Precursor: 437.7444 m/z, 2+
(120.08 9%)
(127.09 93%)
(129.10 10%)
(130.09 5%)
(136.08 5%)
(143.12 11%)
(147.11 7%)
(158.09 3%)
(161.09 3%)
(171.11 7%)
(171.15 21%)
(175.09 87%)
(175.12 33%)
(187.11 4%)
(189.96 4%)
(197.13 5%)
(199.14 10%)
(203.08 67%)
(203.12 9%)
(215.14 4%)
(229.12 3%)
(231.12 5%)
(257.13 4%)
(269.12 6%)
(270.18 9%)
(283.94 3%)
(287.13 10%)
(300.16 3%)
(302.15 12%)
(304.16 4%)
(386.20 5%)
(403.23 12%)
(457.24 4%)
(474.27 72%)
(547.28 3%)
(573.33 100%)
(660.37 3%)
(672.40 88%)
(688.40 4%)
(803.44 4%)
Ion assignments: 143.12 [internal-VA-CO], 158.09 [y1-NH3], 171.11 [internal-VA], 171.15 [internal-VV-CO], 175.09 [a2], 175.12 [y1], 199.14 [internal-VV], 203.08 [b2], 203.12 [internal-MV-CO], 229.12 [internal-VE], 231.12 [internal-MV], 270.18 [internal-VVA], 287.13 [y2-NH3], 300.16 [internal-AVE], 302.15 [b3], 304.16 [y2], 386.20 [y3-NH3], 403.23 [y3], 457.24 [y4-NH3], 474.27 [y4], 573.33 [y5], 672.40 [y6], 803.44 [y7]
Peptide call: AMVVAVER
Estimated confidence: high, 99%
Runners-up: none
Modified residues: none
Theoretical neutral mass: 873.4742 Da
Precursor error: +0.0 ppm
Explained intensity: 77%
Backbone bonds with an ion: 7 of 7
Observed mass: 873.474 Da
Order not shown by the fragments: none

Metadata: Conditions of this sample: organism: Metallosphaera javensis; material: whole cells; treatment: none (host monoculture). The protein sample was treated with trypsin for digestion. Fragmentation: HCD; instrument: Orbitrap Exploris 480.